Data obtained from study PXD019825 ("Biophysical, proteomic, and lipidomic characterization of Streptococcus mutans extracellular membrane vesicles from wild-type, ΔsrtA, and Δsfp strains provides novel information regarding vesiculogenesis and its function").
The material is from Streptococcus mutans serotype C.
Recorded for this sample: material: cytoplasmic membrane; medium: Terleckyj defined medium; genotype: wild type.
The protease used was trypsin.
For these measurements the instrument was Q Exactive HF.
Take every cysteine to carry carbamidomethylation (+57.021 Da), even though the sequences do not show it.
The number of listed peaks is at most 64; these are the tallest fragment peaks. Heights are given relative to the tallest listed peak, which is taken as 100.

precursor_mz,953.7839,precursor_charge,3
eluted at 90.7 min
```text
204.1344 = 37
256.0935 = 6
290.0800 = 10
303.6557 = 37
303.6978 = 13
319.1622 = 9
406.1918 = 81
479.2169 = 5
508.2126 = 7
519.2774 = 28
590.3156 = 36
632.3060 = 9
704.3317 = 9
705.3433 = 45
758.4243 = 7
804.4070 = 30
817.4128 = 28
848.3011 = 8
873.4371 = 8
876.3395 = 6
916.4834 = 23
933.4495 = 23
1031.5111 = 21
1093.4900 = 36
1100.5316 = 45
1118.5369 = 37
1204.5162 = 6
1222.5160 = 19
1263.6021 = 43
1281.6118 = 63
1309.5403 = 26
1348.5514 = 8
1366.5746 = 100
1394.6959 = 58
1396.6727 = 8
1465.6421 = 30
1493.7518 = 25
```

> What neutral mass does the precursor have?
2858.330 Da, found by subtracting 1.00728 from the m/z and multiplying the difference by 3.

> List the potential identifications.
ASPDHPVLVDSYLVGSECEVDAISDGK
Confidence: almost certain

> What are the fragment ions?
mz,ion
1366.57,y13
406.19,y4
1281.61,b12
1394.70,b13
1100.53,b11-H2O
705.34,y7
1263.60,b12-H2O
1118.54,b11
204.13,y2
1093.49,y10
590.32,y6
1465.64,y14
804.41,y8
519.28,y5
817.41,b8
1309.54,y12
1493.75,b14
916.48,b9
933.45,y9
1031.51,b10
1222.52,y11
290.08,int. EC
319.16,y3
632.31,b12-H2O²⁺
704.33,b7
1348.55,y13-H2O
508.21,b5
1204.52,y11-H2O

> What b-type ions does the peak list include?
b5, b7, b8, b9, b10, b11, b12, b13 and b14.

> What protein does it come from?
Carbamoyl phosphate synthase large chain (carB, Q8DUP3), residues 736 to 762.